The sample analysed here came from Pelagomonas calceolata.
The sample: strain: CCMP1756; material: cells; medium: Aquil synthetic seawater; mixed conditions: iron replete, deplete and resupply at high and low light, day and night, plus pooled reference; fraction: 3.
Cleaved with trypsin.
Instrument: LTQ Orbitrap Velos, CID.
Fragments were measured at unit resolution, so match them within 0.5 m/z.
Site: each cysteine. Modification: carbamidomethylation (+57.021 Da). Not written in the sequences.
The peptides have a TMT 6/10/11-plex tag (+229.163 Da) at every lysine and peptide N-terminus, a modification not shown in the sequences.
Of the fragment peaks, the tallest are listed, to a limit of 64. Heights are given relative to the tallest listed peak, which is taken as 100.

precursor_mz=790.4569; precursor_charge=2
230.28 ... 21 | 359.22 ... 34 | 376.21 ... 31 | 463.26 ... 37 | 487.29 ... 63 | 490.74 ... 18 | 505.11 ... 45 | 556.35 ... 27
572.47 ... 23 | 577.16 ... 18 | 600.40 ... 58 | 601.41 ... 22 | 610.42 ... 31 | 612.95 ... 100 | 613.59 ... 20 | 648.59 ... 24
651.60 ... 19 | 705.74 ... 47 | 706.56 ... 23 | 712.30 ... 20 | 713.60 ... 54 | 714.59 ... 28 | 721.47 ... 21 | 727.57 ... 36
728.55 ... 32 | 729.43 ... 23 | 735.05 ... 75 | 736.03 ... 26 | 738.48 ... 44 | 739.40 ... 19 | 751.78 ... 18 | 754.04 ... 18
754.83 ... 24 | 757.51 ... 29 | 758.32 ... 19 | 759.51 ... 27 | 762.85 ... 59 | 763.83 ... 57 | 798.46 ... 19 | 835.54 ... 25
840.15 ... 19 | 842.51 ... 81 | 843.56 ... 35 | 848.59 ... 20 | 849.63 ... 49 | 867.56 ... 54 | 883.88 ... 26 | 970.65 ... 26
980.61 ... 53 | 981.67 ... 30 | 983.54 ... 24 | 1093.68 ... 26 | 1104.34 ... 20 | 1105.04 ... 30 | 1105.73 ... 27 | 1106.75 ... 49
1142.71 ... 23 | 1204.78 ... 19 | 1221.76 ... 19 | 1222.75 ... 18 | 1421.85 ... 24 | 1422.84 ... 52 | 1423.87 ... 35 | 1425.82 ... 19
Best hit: EQILEQFSK (confidence 0.99)
Mods: only the fixed ones
Elemental formula: C66[13C]8H120N14[15N]2O21
Calculated monoisotopic mass: 1578.9023 Da
Mass error: -1.9 ppm
Bond coverage: 8 of 8
Taxon: Pelagomonas calceolata
Precursor neutral mass: 1578.899 Da
Labelled peaks:
359.22	b1
376.21	y1
463.26	y2
487.29	b2
490.74	y6²⁺
572.47	a3
600.40	b3
601.41	b3 iso1
610.42	y3
713.60	b4
714.59	b4 iso1
721.47	y4-NH3
738.48	y4
739.40	y4 iso1
842.51	b5
843.56	b5 iso1
867.56	y5
970.65	b6
980.61	y6
981.67	y6 iso1
1093.68	y7
1204.78	b8
1221.76	y8
1222.75	y8 iso1